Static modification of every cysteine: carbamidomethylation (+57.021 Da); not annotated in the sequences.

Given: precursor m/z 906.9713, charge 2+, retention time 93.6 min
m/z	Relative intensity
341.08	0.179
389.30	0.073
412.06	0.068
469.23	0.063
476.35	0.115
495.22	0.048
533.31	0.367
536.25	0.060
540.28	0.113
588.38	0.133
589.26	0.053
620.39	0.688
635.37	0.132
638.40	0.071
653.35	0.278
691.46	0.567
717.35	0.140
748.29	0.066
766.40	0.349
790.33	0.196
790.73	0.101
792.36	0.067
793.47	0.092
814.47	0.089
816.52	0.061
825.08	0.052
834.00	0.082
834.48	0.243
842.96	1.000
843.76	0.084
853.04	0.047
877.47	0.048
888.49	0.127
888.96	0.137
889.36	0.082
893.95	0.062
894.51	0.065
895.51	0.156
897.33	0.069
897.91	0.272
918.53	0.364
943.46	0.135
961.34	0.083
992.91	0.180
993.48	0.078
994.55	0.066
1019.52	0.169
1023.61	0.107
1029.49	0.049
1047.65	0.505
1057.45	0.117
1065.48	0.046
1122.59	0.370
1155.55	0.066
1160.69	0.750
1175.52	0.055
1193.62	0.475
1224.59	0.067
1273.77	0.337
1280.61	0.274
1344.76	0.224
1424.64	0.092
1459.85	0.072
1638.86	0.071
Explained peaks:
y3 +TLR	389.30
y4 +S	476.35
y5 +G	533.31
y6 +S	620.39
y7 +A	691.46
y8 +V	790.33
y9 +Q	918.53
y10 +E	1047.65
y11 +I	1160.69
y12 +I	1273.77
y13 +A	1344.76
y14 +D	1459.85
y16 2+ +PQ	842.96
b5	469.23
b6 +A	540.28
b7 +I	653.35
b8 +I	766.40
b9 +E	895.51
b10 +Q	1023.61
b11 +V	1122.59
b12 +A	1193.62
b13 +S	1280.61
b15 +GS	1424.64
b17 +TL	1638.86
y10-H2O	1029.49
y16-H2O 2+	834.00
b7-H2O	635.37
b8-H2O	748.29
b9-H2O	877.47
b12-H2O	1175.52
precursor-H2O 2+	897.91
Ranking:
- GAPQDAIIEQVASGSTLR (0.99)
PTMs: none
Mass error: -5.3 ppm
Cleavages seen: 14 of 17
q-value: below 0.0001
Organism: Prymnesium parvum

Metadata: The material is from Prymnesium parvum. Experimental condition: strain: 12B1; material: lyophilized cell pellet; extract: tryptic peptides (urea/SDS lysate). The digestion used trypsin. Recorded with CID fragmentation (instrument: Orbitrap Fusion). The fragment scans are low resolution (about ±0.5 m/z).